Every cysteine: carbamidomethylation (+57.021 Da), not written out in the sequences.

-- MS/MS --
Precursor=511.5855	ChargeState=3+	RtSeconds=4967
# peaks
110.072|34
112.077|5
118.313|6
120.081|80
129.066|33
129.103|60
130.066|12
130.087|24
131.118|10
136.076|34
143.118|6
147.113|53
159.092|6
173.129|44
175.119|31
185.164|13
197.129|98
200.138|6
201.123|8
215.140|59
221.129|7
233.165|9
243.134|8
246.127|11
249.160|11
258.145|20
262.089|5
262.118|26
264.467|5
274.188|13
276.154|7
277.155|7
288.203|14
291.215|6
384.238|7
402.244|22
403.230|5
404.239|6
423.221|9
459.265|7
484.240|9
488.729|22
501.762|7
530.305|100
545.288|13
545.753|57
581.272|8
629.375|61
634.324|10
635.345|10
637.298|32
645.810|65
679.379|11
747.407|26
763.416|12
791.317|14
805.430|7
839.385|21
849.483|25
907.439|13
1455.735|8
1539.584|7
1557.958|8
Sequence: EISLNHEWTFEK
P(correct): 99%
Modified residues: none | Theoretical neutral mass: 1531.7307 Da | Precursor error: +2.6 ppm | Explained intensity: 41% | Backbone bonds with an ion: 7 of 11 | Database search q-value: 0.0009 | Neutral mass: 1531.735 Da
Fragment annotation:
H immonium	110.07
F immonium	120.08
y1-H2O	129.10
y2-NH3²⁺	130.07
y1-NH3	130.09
y1	147.11
W immonium	159.09
a2	215.14
b2	243.13
y2-H2O	258.15
y2	276.15
y3	423.22
y7²⁺	488.73
y8²⁺	545.75
y10-NH3²⁺	637.30
y10²⁺	645.81
y6	839.39

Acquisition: The material is from Mus musculus. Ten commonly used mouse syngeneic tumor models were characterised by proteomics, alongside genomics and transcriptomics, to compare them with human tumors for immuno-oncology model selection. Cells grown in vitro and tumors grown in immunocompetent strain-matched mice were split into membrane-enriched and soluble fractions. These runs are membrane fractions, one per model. Sample conditions: strain: EMT6; tumor type: breast cancer; extract: membrane-enriched fraction. Digested with trypsin. How were the spectra acquired? On Q Exactive, using HCD.